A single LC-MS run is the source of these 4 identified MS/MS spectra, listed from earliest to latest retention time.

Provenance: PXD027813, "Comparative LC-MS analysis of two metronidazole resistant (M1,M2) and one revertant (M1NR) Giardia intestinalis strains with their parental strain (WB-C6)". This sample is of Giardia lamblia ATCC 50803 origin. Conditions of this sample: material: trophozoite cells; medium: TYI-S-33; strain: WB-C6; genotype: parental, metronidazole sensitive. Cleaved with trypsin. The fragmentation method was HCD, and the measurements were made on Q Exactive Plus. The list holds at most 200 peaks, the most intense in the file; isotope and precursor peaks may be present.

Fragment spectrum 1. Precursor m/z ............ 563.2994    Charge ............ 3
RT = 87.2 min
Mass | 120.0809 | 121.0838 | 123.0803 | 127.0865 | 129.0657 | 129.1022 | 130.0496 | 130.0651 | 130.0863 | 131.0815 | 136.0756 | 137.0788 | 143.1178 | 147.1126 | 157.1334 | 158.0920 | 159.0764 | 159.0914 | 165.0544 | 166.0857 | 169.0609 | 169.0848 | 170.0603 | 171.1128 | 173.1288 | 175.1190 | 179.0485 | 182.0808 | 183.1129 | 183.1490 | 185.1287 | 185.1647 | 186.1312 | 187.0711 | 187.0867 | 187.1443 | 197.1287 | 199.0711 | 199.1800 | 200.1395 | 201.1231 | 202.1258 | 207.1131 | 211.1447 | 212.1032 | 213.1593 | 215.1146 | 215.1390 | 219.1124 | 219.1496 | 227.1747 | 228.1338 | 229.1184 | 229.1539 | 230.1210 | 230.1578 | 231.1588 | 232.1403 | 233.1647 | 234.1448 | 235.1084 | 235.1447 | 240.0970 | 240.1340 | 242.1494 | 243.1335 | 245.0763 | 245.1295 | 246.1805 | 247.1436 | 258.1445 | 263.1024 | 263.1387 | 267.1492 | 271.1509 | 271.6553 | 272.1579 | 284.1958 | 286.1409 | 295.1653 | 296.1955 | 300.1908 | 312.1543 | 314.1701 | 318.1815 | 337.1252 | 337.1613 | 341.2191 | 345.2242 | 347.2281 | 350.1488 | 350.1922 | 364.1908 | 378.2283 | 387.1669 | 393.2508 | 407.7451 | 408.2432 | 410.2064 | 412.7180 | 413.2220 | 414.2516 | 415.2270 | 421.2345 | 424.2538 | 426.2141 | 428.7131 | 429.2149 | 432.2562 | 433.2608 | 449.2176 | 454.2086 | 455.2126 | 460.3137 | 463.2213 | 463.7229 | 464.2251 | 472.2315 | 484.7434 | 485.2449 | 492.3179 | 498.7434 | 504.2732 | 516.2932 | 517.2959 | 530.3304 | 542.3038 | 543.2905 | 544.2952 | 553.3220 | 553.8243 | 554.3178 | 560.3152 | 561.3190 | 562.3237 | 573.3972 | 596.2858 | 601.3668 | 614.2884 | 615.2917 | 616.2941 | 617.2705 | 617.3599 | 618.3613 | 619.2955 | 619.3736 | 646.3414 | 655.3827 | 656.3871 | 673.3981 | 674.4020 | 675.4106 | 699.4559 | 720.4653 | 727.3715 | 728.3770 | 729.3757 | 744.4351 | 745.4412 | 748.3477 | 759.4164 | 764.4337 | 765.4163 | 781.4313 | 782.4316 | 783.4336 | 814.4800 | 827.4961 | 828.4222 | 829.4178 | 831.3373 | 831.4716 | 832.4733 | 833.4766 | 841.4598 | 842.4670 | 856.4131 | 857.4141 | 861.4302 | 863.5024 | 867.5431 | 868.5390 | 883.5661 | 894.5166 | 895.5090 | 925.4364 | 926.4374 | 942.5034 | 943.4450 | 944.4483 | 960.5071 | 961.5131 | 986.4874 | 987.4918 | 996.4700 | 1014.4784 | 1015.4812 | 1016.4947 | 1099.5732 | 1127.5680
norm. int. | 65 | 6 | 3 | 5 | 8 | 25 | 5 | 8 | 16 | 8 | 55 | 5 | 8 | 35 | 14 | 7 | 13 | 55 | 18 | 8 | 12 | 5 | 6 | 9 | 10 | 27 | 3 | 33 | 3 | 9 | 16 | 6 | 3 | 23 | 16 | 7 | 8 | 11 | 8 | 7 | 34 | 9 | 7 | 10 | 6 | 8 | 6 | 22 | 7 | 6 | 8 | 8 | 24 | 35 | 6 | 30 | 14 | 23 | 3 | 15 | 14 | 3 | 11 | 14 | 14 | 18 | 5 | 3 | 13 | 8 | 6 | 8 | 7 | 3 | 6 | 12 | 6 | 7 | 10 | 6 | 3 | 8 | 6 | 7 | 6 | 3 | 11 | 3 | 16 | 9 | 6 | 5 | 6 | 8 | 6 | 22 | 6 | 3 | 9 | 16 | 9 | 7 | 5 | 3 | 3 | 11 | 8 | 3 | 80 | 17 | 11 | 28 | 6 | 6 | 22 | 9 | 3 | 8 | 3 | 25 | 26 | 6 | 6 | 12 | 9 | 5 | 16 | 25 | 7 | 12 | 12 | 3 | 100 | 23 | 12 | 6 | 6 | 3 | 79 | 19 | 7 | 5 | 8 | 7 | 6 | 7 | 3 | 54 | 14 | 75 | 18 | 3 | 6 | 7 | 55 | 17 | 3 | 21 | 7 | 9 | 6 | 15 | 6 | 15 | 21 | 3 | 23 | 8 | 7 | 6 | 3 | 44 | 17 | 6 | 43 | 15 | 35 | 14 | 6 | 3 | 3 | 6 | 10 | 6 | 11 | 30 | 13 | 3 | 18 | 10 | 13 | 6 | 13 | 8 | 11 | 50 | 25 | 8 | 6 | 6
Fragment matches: 131.0815 int SA-CO, 143.1178 int LG-CO, 157.1334 int AL-CO, 158.0920 y1-NH3, 159.0764 int SA, 171.1128 int LG, 173.1288 int SL-CO, 175.1190 y1, 183.1129 int SL-H2O, 185.1287 int AL, 186.1312 int AL M+1, 201.1231 int SL, 202.1258 int SL M+1, 215.1146 y2-NH3, 215.1390 int EL-CO, 232.1403 y2, 240.1340 int SLG-H2O, 242.1494 int LQ, 243.1335 int EL, 245.0763 int DE, 258.1445 int SLG, 271.1509 b2, 271.6553 y5-H2O++, 272.1579 int SAL, 345.2242 y3, 364.1908 b6++, 415.2270 y4-NH3, 428.7131 b7++, 429.2149 b7++ M+1, 432.2562 y4, 433.2608 y4 M+1, 463.2213 b8-H2O++, 463.7229 b8-H2O++ M+1, 464.2251 b8-H2O++ M+2, 472.2315 b8++, 485.2449 b4, 498.7434 b9-H2O++, 542.3038 y5-H2O, 543.2905 y5-NH3, 544.2952 y5-NH3 M+1, 560.3152 y5, 561.3190 y5 M+1, 562.3237 y5 M+2, 614.2884 b5, 615.2917 b5 M+1, 616.2941 b5 M+2, 655.3827 y6-H2O, 656.3871 y6-H2O M+1, 673.3981 y6, 674.4020 y6 M+1, 675.4106 y6 M+2, 727.3715 b6, 728.3770 b6 M+1, 729.3757 b6 M+2, 744.4351 y7, 745.4412 y7 M+1, 828.4222 a7, 831.4716 y8, 832.4733 y8 M+1, 833.4766 y8 M+2, 856.4131 b7, 857.4141 b7 M+1, 925.4364 b8-H2O, 926.4374 b8-H2O M+1, 942.5034 y9-H2O, 943.4450 b8, 944.4483 b8 M+1, 960.5071 y9, 961.5131 y9 M+1, 986.4874 a9, 987.4918 a9 M+1, 996.4700 b9-H2O, 1014.4784 b9, 1015.4812 b9 M+1, 1099.5732 a10, 1127.5680 b10
Sequence: NRVDELESALQSLGR selected as M+1
Confidence: 0.99
Order not fixed by the main ion series: N1-R2, V3-D4

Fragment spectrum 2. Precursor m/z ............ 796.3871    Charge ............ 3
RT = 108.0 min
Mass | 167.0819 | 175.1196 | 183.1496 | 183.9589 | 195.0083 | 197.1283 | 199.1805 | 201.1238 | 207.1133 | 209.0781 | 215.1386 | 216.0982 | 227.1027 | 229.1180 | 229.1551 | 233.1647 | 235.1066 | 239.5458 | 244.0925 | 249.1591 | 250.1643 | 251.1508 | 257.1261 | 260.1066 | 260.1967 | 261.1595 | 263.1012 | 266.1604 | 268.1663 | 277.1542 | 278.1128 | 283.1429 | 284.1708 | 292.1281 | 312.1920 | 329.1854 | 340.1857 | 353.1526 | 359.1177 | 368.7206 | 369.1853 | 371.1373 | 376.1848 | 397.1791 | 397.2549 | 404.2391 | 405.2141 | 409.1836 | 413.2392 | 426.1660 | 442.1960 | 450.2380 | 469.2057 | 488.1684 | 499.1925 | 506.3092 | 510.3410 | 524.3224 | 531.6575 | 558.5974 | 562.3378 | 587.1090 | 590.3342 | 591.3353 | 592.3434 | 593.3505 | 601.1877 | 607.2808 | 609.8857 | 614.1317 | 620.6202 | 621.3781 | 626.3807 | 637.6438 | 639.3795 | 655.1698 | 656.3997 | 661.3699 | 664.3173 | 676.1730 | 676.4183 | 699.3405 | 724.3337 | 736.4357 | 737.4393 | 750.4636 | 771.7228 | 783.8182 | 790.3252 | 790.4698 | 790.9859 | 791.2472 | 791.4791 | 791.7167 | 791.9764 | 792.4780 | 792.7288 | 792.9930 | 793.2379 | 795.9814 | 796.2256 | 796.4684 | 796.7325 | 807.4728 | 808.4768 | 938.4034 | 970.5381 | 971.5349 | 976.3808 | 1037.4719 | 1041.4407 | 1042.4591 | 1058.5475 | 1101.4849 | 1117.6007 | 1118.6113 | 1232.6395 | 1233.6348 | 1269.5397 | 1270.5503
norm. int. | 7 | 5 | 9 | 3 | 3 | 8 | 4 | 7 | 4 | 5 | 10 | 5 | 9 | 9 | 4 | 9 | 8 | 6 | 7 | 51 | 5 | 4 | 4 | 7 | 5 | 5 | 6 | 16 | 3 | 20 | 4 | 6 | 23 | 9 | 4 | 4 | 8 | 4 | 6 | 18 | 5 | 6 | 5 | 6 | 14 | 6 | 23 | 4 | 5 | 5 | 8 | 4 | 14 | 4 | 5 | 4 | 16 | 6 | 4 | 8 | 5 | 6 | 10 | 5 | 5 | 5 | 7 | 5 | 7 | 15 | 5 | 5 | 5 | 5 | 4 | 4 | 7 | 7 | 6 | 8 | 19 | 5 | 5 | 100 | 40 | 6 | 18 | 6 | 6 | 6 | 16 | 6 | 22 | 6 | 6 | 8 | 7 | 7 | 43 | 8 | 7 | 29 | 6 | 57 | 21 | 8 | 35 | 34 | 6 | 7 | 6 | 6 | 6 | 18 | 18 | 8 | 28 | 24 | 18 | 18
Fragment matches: 201.1238 int LD-CO, 207.1133 int YA-CO, 216.0982 int QD-CO, 227.1027 int PE, 229.1180 int LD, 233.1647 int FL-CO, 235.1066 int YA, 244.0925 int QD, 249.1591 a2, 250.1643 a2 M+1, 251.1508 int LH, 260.1066 int QM, 261.1595 int FL, 263.1012 int DF, 266.1604 y2-H2O, 277.1542 b2, 284.1708 y2, 292.1281 int YQ, 340.1857 int PEI, 359.1177 int QDD, 368.7206 y6++, 376.1848 int DFL, 397.2549 y3, 404.2391 y7++, 405.2141 b3, 426.1660 int DFY, 510.3410 y4, 621.3781 y5-H2O, 639.3795 y5, 664.3173 b5, 736.4357 y6, 737.4393 y6 M+1, 807.4728 y7, 808.4768 y7 M+1, 970.5381 y8, 971.5349 y8 M+1, 1041.4407 b8, 1117.6007 y9, 1118.6113 y9 M+1, 1232.6395 y10, 1233.6348 y10 M+1, 1269.5397 b10, 1270.5503 b10 M+1
Sequence: LYQMQDDFLDFYAPEILHK selected as M+1
Confidence: 0.99
Order not fixed by the main ion series: L1-Y2, M4-Q5, D6-F8, H18-K19

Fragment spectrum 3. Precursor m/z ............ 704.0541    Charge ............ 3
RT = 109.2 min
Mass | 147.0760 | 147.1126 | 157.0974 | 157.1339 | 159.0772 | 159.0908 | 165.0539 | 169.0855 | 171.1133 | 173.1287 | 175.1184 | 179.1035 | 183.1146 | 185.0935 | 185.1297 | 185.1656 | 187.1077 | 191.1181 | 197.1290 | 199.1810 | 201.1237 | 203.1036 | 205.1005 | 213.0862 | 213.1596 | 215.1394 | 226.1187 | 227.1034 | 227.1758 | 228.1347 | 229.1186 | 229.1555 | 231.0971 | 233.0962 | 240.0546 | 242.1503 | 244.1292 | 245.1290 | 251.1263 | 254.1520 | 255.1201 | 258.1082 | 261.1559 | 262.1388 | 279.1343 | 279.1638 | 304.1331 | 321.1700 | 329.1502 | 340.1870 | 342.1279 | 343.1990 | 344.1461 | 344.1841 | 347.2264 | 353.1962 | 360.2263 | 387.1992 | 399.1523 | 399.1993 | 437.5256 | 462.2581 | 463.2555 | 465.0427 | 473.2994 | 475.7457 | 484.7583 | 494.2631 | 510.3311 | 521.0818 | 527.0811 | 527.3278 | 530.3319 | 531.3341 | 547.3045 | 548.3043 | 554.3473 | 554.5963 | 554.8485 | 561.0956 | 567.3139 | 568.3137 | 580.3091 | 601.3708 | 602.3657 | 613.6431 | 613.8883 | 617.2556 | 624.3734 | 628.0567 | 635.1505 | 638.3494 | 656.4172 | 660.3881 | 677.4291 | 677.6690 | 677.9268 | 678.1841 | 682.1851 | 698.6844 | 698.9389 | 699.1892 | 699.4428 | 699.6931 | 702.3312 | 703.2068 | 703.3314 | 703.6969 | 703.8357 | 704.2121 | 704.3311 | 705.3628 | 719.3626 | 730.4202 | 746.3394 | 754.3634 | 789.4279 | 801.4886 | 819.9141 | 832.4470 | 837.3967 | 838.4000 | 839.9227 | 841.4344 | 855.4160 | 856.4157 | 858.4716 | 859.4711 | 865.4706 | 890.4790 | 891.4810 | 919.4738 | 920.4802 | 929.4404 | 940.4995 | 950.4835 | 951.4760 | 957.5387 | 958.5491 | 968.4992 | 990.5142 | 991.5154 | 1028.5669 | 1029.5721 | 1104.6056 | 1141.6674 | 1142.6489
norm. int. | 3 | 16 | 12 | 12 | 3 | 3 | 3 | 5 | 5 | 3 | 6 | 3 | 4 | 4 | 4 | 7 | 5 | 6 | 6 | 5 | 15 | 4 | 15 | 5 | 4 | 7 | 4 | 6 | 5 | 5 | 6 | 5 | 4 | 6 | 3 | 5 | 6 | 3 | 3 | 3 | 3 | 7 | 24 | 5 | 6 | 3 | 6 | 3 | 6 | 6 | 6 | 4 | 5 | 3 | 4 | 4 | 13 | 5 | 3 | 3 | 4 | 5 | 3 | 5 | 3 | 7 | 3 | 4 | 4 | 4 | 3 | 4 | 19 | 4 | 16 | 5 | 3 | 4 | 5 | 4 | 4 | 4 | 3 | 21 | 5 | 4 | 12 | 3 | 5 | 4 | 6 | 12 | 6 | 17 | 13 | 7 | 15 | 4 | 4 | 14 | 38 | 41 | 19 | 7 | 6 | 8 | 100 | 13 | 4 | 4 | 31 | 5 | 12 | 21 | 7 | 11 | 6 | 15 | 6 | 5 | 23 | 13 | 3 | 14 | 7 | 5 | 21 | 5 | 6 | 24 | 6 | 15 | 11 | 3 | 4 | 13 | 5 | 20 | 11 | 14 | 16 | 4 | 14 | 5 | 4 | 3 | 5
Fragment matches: 147.1126 y1, 201.1237 a2, 229.1186 b2, 242.1503 int AGL, 244.1292 y2-NH3, 258.1082 int EAG, 261.1559 y2, 340.1870 int PEL, 342.1279 int DPE, 343.1990 y3-NH3, 344.1461 b3, 360.2263 y3, 530.3319 y5, 531.3341 y5 M+1, 601.3708 y6, 730.4202 y7, 754.3634 b7, 837.3967 b8-H2O, 838.4000 b8-H2O M+1, 841.4344 y8-NH3, 855.4160 b8, 856.4157 b8 M+1, 858.4716 y8, 859.4711 y8 M+1, 940.4995 y9-NH3, 950.4835 b9-H2O, 957.5387 y9, 958.5491 y9 M+1, 968.4992 b9, 1028.5669 y10, 1029.5721 y10 M+1, 1141.6674 y11
Sequence: IDDPELATILAVQEAGLVNK selected as M+1
Confidence: 0.99
Order not fixed by the main ion series: I1-D2, P4-A7, G16-L17

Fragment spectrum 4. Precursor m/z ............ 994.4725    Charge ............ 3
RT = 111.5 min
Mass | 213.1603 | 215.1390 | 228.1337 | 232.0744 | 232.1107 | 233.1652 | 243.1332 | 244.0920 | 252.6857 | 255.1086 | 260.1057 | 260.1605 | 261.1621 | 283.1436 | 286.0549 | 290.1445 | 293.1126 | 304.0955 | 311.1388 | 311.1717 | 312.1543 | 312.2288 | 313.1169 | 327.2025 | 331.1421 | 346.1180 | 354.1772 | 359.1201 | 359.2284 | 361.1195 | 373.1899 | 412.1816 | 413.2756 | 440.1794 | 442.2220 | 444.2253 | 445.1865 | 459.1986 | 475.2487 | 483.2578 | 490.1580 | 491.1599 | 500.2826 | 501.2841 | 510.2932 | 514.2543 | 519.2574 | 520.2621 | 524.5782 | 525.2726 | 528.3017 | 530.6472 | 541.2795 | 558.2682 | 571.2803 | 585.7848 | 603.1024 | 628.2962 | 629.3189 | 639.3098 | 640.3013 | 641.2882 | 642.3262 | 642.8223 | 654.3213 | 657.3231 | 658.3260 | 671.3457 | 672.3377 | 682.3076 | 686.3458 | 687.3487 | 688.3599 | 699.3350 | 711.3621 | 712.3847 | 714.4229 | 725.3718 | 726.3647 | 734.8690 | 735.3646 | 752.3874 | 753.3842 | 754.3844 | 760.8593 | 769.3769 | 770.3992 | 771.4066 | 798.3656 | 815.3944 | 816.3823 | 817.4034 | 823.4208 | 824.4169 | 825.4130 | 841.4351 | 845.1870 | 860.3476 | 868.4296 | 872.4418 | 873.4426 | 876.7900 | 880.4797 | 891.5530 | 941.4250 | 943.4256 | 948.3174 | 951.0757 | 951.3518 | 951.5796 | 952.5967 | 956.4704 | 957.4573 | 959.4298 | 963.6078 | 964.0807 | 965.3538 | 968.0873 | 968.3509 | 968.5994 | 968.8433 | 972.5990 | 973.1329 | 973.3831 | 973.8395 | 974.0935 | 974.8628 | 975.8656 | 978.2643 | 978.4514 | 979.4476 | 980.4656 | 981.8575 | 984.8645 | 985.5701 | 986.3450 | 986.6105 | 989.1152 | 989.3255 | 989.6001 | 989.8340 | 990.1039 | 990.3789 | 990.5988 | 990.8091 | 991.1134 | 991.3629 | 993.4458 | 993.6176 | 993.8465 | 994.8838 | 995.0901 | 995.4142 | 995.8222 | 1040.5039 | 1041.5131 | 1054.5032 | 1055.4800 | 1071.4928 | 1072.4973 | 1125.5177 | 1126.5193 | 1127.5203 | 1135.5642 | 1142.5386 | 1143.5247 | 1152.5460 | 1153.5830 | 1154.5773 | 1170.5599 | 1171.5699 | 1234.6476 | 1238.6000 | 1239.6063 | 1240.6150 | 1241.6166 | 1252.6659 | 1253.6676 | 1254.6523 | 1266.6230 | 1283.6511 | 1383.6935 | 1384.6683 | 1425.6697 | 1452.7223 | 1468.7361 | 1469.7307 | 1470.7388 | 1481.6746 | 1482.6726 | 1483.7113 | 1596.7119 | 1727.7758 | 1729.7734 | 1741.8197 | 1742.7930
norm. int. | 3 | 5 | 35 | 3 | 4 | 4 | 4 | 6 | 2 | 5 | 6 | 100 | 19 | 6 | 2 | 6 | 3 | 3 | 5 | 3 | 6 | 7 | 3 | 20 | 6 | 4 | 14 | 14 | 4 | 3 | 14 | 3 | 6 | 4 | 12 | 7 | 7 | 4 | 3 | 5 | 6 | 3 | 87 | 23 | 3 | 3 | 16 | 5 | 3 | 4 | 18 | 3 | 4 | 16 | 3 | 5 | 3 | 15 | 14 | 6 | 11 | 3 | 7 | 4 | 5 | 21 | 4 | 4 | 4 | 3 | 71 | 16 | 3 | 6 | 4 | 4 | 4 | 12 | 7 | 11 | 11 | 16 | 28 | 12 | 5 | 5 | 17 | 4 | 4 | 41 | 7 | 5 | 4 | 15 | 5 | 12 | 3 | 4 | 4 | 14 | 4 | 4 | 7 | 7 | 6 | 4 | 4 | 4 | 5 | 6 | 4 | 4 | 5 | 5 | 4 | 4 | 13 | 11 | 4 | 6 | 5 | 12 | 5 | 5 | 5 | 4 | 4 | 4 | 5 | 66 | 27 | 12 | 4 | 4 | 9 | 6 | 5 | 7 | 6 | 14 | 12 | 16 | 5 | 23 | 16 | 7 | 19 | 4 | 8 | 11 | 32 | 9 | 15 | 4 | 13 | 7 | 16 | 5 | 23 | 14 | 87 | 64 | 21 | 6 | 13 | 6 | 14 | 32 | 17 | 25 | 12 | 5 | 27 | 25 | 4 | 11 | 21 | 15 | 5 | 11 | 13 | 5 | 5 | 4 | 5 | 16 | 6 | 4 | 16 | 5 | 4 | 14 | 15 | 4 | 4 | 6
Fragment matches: 244.0920 int GGE, 290.1445 y2, 304.0955 int MDG, 312.2288 b3, 359.1201 int DGGE, 361.1195 int MDGG, 373.1899 int C[+57.0215]IV, 413.2756 b4, 440.1794 int FYE, 444.2253 int AC[+57.0215]IV, 483.2578 y4-NH3, 500.2826 y4, 501.2841 y4 M+1, 510.2932 b5-H2O, 528.3017 b5, 541.2795 int PAC[+57.0215]IV, 629.3189 y5, 686.3458 y6, 687.3487 y6 M+1, 712.3847 b7, 798.3656 y7-NH3, 815.3944 y7, 880.4797 b9, 978.4514 y8, 979.4476 y8 M+1, 1040.5039 b10, 1041.5131 b10 M+1, 1125.5177 y9, 1126.5193 y9 M+1, 1127.5203 y9 M+2, 1135.5642 b11-H2O, 1153.5830 b11, 1154.5773 b11 M+1, 1234.6476 b12-H2O, 1238.6000 y10, 1239.6063 y10 M+1, 1240.6150 y10 M+2, 1252.6659 b12, 1253.6676 b12 M+1, 1383.6935 b13, 1481.6746 y13, 1482.6726 y13 M+1, 1596.7119 y14, 1727.7758 y15, 1741.8197 b17
Sequence: VVLTDPSPAC[+57.0215]IVMDGGEIFYEGEPIDR selected as M+2
Confidence: 0.90
Order not fixed by the main ion series: V1-L3, P6-S7, P8-A9, G15-E17, P24-I25, D26-R27